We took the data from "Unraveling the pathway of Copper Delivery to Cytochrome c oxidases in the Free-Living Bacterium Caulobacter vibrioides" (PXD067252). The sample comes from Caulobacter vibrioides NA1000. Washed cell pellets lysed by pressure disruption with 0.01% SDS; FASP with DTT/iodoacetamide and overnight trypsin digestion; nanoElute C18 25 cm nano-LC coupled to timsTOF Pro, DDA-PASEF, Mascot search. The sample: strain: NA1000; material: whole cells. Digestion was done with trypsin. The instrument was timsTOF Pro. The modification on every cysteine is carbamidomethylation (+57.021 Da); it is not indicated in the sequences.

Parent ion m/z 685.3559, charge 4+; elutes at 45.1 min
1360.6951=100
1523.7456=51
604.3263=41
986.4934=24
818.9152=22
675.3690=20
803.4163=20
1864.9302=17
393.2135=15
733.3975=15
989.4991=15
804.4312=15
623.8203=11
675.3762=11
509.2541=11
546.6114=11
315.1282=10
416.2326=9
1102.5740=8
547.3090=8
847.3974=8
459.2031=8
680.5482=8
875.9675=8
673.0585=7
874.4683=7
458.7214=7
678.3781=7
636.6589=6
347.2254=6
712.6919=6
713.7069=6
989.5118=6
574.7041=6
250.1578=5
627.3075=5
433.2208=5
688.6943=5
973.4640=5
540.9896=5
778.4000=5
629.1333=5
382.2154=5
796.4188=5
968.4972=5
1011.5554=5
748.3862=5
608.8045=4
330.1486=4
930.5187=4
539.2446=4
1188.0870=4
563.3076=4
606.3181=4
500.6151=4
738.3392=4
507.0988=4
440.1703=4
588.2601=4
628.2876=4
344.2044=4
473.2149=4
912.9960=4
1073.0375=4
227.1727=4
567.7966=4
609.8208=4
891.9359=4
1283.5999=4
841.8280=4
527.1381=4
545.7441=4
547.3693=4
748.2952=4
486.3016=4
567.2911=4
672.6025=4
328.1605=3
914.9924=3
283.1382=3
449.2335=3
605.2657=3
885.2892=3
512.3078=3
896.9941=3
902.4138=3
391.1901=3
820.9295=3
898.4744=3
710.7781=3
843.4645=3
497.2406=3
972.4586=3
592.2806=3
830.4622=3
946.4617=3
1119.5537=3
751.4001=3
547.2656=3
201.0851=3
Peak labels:
201.0851,AE internal
315.1282,DAQ internal
328.1605,AQAG internal
347.2254,y(3)
382.2154,b(4)
393.2135,y(8)-H2O(2+)
449.2335,b(9)-H2O(2+)
547.3090,y(5)
567.2911,b(11)(2+)
567.7966,b(11)(2+)+i
604.3263,y(6)
623.8203,b(12)(2+)
675.3690,y(7)
688.6943,b(19)(3+)
778.4000,b(8)
803.4163,y(8)
818.9152,b(15)(2+)
874.4683,y(9)
968.4972,b(18)(2+)
972.4586,y(10)-NH3
986.4934,b(10)
989.4991,y(10)
1102.5740,y(11)
1188.0870,b(23)-NH3(2+)
1360.6951,b(13)
1523.7456,b(14)
1864.9302,b(17)
Putative peptide: GAPRPNNAHAFINYLLDAQAGAEISK
Estimated probability: 99%
Chemical formula: C121H188N36O37; Calculated mass: 2737.3936 Da; Matched intensity: 54%; Observed mass: 2737.394 Da; Order not fixed by the main ion series: G1-R4, P5-A8, H9-A10, A22-E23, I24-K26